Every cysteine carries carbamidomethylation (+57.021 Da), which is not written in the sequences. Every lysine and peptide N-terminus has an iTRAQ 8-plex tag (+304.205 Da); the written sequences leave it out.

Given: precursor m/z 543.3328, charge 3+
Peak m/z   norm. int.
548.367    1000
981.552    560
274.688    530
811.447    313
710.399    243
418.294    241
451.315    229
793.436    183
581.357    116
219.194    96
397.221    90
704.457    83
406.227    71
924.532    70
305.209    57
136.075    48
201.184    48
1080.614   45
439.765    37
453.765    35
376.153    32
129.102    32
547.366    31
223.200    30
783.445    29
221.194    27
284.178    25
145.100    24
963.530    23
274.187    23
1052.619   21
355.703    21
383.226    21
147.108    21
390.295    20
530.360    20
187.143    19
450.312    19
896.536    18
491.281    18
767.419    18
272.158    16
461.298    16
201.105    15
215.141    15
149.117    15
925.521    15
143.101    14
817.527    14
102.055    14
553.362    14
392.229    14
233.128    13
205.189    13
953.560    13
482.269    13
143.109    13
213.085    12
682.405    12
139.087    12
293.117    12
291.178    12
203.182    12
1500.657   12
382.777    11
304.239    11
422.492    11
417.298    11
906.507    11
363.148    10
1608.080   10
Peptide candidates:
#1 LYETLGVPK - almost certain, 99%
Mods: only the fixed ones
Elemental formula: C62[13C]14H126N16[15N]2O20
Precursor error: -2.5 ppm
Share of listed intensity explained: 77%
Observed mass: 1626.977 Da
Stretches of unproven order: none
Assigned peaks: imm(E) 102.055, imm(Y) 136.075, internal-TLG 272.158, y2++ 274.688, whole tag 305.209, b1 418.294, y1 451.315, y2-H2O 530.360, y2 548.367, a2 553.362, b2 581.357, a3 682.405, y4 704.457, b3 710.399, b4-H2O 793.436, b4 811.447, a5 896.536, b5 924.532, a6 953.560, b6 981.552, a7 1052.619, b7 1080.614

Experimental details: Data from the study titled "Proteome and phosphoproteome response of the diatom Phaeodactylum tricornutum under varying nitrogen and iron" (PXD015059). Material from Phaeodactylum tricornutum was analysed. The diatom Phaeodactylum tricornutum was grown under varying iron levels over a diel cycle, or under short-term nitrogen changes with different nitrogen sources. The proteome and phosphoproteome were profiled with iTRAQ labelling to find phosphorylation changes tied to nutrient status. Protein digestion was performed with trypsin. The instrument in this experiment was LTQ Orbitrap Velos.